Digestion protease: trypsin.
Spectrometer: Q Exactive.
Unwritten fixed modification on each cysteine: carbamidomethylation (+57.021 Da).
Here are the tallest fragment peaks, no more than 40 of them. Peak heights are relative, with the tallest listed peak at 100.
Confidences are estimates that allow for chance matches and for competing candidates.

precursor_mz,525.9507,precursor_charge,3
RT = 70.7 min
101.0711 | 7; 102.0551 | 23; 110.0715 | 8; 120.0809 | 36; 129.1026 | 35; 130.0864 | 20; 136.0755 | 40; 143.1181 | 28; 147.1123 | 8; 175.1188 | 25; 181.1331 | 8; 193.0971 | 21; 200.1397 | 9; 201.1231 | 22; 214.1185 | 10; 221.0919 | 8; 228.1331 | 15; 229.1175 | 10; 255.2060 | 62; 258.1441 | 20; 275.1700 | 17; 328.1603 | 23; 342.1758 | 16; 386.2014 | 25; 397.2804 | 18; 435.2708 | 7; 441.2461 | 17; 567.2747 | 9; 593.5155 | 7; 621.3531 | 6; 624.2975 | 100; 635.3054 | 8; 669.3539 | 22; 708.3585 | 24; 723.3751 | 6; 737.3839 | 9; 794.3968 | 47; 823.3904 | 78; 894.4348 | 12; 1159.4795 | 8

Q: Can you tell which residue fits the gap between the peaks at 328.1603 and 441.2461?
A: Peak-to-peak difference 113.0858; matches leucine or isoleucine (L/I), residue mass 113.0841.

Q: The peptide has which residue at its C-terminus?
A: K = lysine.

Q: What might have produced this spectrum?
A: VNNLVELGLGYEQK
Assignment confidence: 0.99
Other contenders: none close

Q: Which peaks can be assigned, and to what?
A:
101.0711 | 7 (Imm-Q); 102.0551 | 23 (Imm-E); 110.0715 | 8 (n/a); 120.0809 | 36 (n/a); 129.1026 | 35 (y1-H2O); 130.0864 | 20 (y1-NH3); 136.0755 | 40 (Imm-Y); 143.1181 | 28 (n/a); 147.1123 | 8 (y1); 175.1188 | 25 (n/a); 181.1331 | 8 (n/a); 193.0971 | 21 (int(GY-CO)); 200.1397 | 9 (int(NL-CO)); 201.1231 | 22 (int(VE-CO)); 214.1185 | 10 (b2); 221.0919 | 8 (int(GY)); 228.1331 | 15 (int(NL)); 229.1175 | 10 (int(VE)); 255.2060 | 62 (n/a); 258.1441 | 20 (y2-NH3); 275.1700 | 17 (y2); 328.1603 | 23 (b3); 342.1758 | 16 (int(NNL)); 386.2014 | 25 (y3-H2O); 397.2804 | 18 (n/a); 435.2708 | 7 (n/a); 441.2461 | 17 (b4); 567.2747 | 9 (y4); 593.5155 | 7 (n/a); 621.3531 | 6 (n/a); 624.2975 | 100 (y5); 635.3054 | 8 (n/a); 669.3539 | 22 (b6); 708.3585 | 24 (n/a); 723.3751 | 6 (n/a); 737.3839 | 9 (y6); 794.3968 | 47 (y7); 823.3904 | 78 (n/a); 894.4348 | 12 (n/a); 1159.4795 | 8 (n/a)

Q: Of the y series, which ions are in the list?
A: y1, y2, y4, y5, y6 and y7.

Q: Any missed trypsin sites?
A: No, none.

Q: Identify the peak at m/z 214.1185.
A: The m/z 214.1185 peak is b2, meaning the first 2 residues (VN), charge 1+.